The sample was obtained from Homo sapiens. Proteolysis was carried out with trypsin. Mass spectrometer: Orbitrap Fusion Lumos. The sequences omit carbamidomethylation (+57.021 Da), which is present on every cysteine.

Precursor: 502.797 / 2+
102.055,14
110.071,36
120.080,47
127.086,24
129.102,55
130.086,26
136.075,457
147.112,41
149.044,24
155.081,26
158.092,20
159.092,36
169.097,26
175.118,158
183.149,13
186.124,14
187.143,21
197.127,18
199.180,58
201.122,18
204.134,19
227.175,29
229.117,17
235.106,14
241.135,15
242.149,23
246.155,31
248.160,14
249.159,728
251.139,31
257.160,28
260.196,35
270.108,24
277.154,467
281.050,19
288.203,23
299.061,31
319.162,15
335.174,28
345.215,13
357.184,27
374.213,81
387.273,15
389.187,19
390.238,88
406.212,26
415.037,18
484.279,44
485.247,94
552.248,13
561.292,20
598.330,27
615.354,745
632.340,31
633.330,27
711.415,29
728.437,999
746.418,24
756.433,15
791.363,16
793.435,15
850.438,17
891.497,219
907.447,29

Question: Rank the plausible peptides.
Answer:
- LYILQQAR	0.99

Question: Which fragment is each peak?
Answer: imm(Y) = 136.075 | y1-NH3 = 158.092 | y1 = 175.118 | int(IL-CO) = 199.180 | int(IL) = 227.175 | int(LQ) = 242.149 | y2 = 246.155 | a2 = 249.159 | b2 = 277.154 | y3-NH3 = 357.184 | y3 = 374.213 | b3 = 390.238 | y4-NH3 = 485.247 | y5-NH3 = 598.330 | y5 = 615.354 | y6-NH3 = 711.415 | y6 = 728.437 | y7 = 891.497

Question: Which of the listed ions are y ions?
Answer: y1, y2, y3, y5, y6 and y7.